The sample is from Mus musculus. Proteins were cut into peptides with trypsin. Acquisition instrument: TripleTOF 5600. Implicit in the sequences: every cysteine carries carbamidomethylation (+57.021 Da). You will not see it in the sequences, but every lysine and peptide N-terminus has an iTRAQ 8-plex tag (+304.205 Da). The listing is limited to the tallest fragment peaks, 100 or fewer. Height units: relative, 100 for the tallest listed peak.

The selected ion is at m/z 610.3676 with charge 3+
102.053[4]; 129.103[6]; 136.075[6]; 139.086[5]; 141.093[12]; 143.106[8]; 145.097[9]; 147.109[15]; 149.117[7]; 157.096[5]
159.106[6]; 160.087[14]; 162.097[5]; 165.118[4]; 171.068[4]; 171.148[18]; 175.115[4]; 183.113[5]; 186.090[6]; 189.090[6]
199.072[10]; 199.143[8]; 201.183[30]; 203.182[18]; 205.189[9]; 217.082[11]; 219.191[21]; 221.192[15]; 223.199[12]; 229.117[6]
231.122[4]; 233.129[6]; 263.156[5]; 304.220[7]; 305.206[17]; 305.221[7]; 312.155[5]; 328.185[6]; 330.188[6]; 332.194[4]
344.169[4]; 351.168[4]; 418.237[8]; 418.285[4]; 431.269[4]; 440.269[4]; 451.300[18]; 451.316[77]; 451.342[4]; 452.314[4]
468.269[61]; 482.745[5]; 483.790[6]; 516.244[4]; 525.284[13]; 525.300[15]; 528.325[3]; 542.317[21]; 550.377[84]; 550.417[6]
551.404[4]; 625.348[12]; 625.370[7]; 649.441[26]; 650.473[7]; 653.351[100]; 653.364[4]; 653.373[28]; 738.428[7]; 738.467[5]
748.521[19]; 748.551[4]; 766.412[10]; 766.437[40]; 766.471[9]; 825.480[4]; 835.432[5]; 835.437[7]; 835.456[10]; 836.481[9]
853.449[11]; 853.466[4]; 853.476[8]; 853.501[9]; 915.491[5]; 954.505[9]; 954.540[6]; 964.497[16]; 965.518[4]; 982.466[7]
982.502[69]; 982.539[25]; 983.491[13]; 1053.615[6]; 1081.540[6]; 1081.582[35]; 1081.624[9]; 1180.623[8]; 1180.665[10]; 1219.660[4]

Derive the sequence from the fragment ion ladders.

The neutral mass is 1828.081 Da for the 3+ precursor at m/z 610.3676.

y-ion series, C-terminus onward, starting at 19.018 (water plus a proton):
y1 451.316: +432.298 = K(+304.21)
y2 550.377: +99.061 = V
y4 748.521: +198.144 = possibly V + V
What is left from the last y ion to MH+: 1080.57 = residues not identified by this step

The b series goes from the N-terminus, and its starting value is a proton (1.007):
b1 468.269: +467.262 = Y with the terminal +304.21
b2 525.300: +57.031 = G
b3 653.351: +128.051 = Q
b4 766.437: +113.086 = L/I
b5 853.476: +87.039 = S
b6 982.502: +129.026 = E
b7 1081.582: +99.080 = V
b8 1180.665: +99.083 = V
From the final b ion to the full peptide (MH+, water subtracted): 630.41 = residues not identified by this step

Across the two ladders, b 1180.665 to the complement of y 550.377: 99.05 = V

The peptide assignment is YGQISEVVVVK, for which the calculated mass is 1828.092 Da. Caveat: nothing in these steps tells L from I.

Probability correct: 99%
Fragment matches: 451.32 y1, 550.38 y2, 748.52 y4, 468.27 b1, 525.30 b2, 653.35 b3, 766.44 b4, 853.48 b5, 982.50 b6, 1081.58 b7, 1180.67 b8, 835.46 b5-H2O, 964.50 b6-H2O, 625.37 a3, 171.15 internal VV-CO, 199.07 internal SE-H2O, 199.14 internal VV, 217.08 internal SE, 229.12 internal EV, 328.19 internal EVV, 102.05 Imm-E, 136.08 Imm-Y